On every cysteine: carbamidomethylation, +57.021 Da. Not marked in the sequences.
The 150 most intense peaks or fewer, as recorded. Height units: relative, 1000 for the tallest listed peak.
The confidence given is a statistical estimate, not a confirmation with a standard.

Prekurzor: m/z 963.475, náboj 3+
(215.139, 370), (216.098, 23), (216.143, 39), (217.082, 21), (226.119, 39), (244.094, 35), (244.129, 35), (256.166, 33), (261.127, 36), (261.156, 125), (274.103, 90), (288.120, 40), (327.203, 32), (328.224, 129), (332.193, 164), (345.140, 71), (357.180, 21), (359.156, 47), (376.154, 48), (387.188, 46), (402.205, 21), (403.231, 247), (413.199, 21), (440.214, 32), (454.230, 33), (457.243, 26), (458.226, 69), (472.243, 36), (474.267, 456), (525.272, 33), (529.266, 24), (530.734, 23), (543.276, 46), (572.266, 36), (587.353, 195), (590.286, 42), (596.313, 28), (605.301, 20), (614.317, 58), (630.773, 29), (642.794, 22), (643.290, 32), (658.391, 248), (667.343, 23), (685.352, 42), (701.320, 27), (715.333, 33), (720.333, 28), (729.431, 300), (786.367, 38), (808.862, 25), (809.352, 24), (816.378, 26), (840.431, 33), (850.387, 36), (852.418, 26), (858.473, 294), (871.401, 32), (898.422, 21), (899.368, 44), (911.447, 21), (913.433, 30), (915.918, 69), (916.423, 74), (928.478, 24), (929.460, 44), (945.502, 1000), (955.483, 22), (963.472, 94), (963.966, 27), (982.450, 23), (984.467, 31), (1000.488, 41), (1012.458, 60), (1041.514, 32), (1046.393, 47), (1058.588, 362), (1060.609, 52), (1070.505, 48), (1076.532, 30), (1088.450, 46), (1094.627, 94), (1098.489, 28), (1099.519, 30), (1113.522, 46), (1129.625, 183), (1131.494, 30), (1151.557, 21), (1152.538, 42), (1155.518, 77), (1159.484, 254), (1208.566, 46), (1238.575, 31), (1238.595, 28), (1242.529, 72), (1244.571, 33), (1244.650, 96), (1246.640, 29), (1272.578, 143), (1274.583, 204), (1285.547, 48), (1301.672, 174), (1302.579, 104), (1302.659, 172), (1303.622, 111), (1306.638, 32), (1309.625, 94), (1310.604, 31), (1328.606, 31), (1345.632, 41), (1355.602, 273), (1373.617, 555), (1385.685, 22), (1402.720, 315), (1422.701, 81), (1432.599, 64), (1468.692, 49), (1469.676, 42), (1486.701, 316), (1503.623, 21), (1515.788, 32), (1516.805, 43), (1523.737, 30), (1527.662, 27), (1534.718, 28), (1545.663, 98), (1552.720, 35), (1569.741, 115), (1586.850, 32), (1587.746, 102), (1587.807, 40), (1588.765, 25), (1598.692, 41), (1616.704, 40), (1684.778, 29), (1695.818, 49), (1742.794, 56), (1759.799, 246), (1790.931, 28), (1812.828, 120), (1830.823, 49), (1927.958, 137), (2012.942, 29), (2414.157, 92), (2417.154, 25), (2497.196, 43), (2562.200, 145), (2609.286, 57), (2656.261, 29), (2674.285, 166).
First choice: TLLM(+15.99)DEQNHGFALTGDALSEAAIAAANK - 99%
Theoretical neutral mass: 2887.4022 Da; Matched intensity: 71%; Bond coverage: 22 of 27; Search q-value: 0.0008; Source protein: Cytidine deaminase (cdd, A0A7H8UF76); Precursor neutral mass: 2887.403 Da; Residues whose order the peaks leave open: T1-L2, E6-H9, N27-K28
Peak identities: 945.502 y10, 1373.617 b12, 474.267 y5, 215.139 b2, 1058.588 y11, 1486.701 b13, 1402.720 y15, 729.431 y8, 858.473 y9, 1355.602 b12-H2O, 658.391 y7, 403.231 y4, 1759.799 b16, 1274.583 a11, 587.353 y6, 1129.625 y12, 1301.672 y14, 2674.285 y26, 332.193 y3, 1272.578 y25-NH3²⁺, 328.224 b3, 261.156 y2, 1812.828 b17-H2O, 1569.741 b14-H2O, 1302.579 b11, 1587.746 b14, 1244.650 y13, 963.472 prec³⁺, 1309.625 b12-CH4SO, 2414.157 y24, 274.103 TGD internal, 1422.701 b13-CH4SO, 1155.518 b10, 916.423 b17²⁺ 13C, 345.140 TGDA internal, 915.918 b17²⁺, 614.317 y13-NH3²⁺, 1468.692 b13-H2O, 1830.823 b17, 1285.547 b11-NH3, 376.154 LM(+15.99)D internal, 359.156 SEAA internal, 387.188 LTGD internal, 2497.196 y25-CH4SO, 1469.676 b13-NH3, 590.286 b5, 288.120 SEA internal, 216.143 b2 13C, 261.127 LM(+15.99) internal, 244.094 GDA internal, 244.129 y2-NH3, 256.166 AAI internal, 871.401 b16-H2O²⁺, 643.290 b11-H2O²⁺ 13C, 327.203 AAIA internal, 1586.850 y17, 1238.575 b11-CH4SO, 2656.261 y26-H2O, 2012.942 b19-H2O, 1790.931 y19, 1098.489 b9, 701.320 b6-H2O, 928.478 y10-NH3, 642.794 b11-H2O²⁺, 1385.685 y15-NH3, 217.082 SE internal, 357.180 GDAL internal

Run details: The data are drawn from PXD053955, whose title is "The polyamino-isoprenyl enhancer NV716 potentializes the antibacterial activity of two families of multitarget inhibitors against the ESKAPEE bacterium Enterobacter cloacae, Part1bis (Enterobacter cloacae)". The biological material was derived from Enterobacter cloacae. Sample details: strain: ATCC 23355; material: cell lysate; extract: streptavidin enrichment of click-labelled proteins. Proteolysis: trypsin. Acquired on Q Exactive Plus. Fragment m/z values are singly charged equivalents where a charge could be assigned, and as recorded otherwise.